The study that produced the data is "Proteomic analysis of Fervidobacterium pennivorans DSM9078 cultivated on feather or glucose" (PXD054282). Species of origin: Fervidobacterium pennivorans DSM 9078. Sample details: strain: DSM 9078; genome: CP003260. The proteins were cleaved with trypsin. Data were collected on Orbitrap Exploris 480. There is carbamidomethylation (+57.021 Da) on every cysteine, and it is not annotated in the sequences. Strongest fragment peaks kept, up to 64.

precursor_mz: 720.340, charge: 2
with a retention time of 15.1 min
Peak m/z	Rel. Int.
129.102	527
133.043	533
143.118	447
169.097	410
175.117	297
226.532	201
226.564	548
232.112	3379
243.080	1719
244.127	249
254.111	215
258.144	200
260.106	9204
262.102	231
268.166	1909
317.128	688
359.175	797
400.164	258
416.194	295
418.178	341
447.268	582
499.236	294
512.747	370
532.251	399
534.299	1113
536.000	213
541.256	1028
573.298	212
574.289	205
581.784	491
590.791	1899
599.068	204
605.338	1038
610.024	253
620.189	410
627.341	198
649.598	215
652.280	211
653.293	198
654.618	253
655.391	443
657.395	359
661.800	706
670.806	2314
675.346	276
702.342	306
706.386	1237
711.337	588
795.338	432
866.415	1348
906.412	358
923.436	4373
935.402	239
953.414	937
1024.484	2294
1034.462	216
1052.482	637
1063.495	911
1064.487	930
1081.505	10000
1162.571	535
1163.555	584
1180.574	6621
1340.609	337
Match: VCVGTGCTASGSRK [99%]
Modified residues: only the fixed ones | Backbone bonds with an ion: 10 of 13 | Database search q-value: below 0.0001 | Taxon: Fervidobacterium pennivorans | Specificity: one end was not made by the enzyme
Annotation: 1081.505 (y_11), 260.106 (b_2), 1180.574 (y_12), 923.436 (y_9), 232.112 (a_2), 670.806 (y_13++), 1024.484 (y_10), 590.791 (y_12++), 866.415 (y_8), 706.386 (y_7), 534.299 (y_5), 605.338 (y_6), 541.256 (y_11++), 1064.487 (y_11-NH3), 1063.495 (y_11-H2O), 359.175 (b_3), 661.800 (y_13-H2O++), 317.128 (internal CVG), 711.337 (p-H2O++), 1163.555 (y_12-NH3), 447.268 (y_4), 1162.571 (y_12-H2O), 133.043 (C(cam) immonium), 129.102 (y_1-H2O), 581.784 (y_12-H2O++), 532.251 (y_11-H2O++), 512.747 (y_10++), 906.412 (y_9-NH3), 418.178 (internal CVGT), 1340.609 (y_13), 416.194 (b_4), 499.236 (b_5-H2O), 258.144 (internal VGT)